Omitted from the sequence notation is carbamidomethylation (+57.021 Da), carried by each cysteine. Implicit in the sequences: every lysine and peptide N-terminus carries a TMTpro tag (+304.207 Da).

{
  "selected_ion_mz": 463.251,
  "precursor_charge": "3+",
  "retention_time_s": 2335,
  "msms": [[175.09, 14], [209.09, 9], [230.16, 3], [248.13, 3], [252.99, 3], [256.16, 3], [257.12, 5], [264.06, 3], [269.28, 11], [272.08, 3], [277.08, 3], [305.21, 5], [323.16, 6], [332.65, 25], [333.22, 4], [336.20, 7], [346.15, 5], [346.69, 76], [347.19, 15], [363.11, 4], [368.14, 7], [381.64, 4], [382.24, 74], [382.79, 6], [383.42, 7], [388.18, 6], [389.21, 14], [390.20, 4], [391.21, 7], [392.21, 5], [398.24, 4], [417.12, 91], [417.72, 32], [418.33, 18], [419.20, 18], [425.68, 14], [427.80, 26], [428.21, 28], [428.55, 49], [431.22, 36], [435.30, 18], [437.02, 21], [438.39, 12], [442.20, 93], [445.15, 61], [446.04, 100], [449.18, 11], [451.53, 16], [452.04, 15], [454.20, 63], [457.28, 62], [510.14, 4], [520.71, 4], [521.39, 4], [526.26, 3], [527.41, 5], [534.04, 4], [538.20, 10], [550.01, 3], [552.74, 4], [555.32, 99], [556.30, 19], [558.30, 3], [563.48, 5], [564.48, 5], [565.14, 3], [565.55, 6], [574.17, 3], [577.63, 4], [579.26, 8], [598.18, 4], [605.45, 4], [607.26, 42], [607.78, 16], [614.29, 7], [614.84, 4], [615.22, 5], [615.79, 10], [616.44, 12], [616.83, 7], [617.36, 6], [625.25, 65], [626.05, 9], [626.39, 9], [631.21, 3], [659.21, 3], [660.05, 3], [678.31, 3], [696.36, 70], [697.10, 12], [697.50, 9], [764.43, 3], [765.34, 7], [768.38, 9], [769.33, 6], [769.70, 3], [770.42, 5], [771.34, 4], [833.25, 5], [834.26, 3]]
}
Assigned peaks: y1 at 175.09 | b3++ at 346.69 | b4++ at 382.24 | y3 at 391.21 | y7++ at 417.12 | b5++ at 425.68 | parent-H2O+++ at 457.28 | y4 at 538.20 | b2 at 555.32 | b2 isotope at 556.30 | b8++ at 607.26 | y5 at 625.25 | y5 isotope at 626.05 | y6 at 696.36
Sequence: LHHASFTDR (prob. 0.99)
Modifications: only the fixed ones | Formula: C55[13C]7H95N17[15N]2O17 | Share of listed intensity explained: 39% | Source protein: NAD kinase (nadK, A0A291Q4J7) | Protein's organism: Streptomyces formicae

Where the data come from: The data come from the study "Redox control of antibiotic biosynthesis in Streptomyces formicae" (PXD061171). The biological source of the sample is Streptomyces formicae. Sample conditions: material: whole-cell biomass; medium: SFM agar; time: 5 days growth. Enzyme: trypsin. Precursors were fragmented using CID; instrument: Orbitrap Eclipse. The fragment scans are low resolution (about ±0.5 m/z).